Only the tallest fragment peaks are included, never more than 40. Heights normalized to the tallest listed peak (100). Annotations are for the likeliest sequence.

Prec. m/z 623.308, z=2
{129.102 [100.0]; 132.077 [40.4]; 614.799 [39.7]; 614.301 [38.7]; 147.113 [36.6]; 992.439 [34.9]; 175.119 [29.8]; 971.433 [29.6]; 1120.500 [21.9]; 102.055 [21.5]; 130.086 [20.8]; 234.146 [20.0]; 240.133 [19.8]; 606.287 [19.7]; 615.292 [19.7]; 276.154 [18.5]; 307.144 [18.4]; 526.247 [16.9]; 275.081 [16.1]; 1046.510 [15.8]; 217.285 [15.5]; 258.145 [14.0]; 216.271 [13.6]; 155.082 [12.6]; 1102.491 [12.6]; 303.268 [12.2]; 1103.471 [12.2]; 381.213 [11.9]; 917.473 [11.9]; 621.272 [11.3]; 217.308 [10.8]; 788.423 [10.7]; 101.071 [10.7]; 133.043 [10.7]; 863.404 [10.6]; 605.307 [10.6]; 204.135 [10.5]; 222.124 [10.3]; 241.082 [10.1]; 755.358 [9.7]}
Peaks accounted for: a1 at 101.071, imm E at 102.055, y1-H2O at 129.102, y1-NH3 at 130.086, y1 at 147.113, parent-H2O^2+ at 614.301, parent-NH3^2+ at 614.799, y6 at 788.423, y7 at 917.473, y8 at 1046.510
Hits:
  QAEEENELRK (strong, 90%)
Formula: C50H84N16O21; Intensity explained: 38%; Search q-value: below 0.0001; From protein: Formin-like protein 2 (FMNL2, Q96PY5); Residues: 983-992; Species: Homo sapiens

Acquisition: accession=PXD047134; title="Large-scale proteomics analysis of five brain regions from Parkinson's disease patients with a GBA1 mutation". Sampled organism(s): Homo sapiens. Conditions of this sample: material: brain tissue; clinical group: idiopathic Parkinson's disease. Protein digestion was performed with trypsin. The peptide ions were fragmented by HCD; the mass spectrometer was Q Exactive HF.